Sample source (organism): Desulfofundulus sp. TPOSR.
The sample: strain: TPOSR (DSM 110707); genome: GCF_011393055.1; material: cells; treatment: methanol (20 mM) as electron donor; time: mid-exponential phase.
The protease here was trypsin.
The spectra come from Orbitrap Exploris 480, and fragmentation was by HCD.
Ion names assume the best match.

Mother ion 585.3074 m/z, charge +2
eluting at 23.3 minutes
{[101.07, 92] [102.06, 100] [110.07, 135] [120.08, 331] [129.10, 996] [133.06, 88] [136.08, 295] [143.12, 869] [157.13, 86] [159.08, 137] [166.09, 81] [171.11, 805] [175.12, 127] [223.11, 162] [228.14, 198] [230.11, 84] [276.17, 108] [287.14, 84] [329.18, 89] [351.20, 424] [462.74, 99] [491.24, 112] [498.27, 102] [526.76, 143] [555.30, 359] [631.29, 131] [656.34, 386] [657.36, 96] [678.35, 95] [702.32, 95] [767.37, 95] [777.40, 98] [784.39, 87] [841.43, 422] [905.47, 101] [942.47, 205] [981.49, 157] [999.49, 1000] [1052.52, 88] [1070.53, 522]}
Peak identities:
101.07 Q immonium
120.08 F immonium
143.12 a2
159.08 GT internal
166.09 y1
171.11 b2
223.11 y2
228.14 b3
230.11 QT internal
276.17 FK internal
287.14 TGQ internal
329.18 b4
351.20 y3
462.74 y9-18(2+)
491.24 y10-18(2+)
498.27 y4
526.76 y11-18(2+)
555.30 y5
656.34 y6
767.37 y7-17
784.39 y7
841.43 y8
942.47 y9
981.49 y10-18
999.49 y10
1052.52 y11-18
1070.53 y11
Peptide candidates:
1. VAGTGQTGFKGF, confident
Molecular formula: C53H80N14O16; Source protein: CoA-substrate-specific enzyme activase, putative (SAMN02745219_03170, A0A1M6LK93); Cleavage: one end was not made by the enzyme